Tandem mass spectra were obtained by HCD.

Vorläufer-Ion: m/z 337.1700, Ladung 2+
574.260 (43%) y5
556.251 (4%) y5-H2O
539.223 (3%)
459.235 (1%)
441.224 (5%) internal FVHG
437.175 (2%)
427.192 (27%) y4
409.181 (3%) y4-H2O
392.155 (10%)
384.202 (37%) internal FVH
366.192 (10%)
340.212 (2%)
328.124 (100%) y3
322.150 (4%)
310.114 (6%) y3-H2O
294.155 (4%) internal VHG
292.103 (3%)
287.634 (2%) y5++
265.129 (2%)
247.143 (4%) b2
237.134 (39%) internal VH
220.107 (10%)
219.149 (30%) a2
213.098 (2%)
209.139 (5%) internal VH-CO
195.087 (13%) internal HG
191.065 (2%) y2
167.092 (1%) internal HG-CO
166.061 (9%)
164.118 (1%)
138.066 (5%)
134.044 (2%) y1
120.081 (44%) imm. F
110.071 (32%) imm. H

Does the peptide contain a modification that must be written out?
No reportable modification.

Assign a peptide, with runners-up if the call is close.
VFVHGD - very likely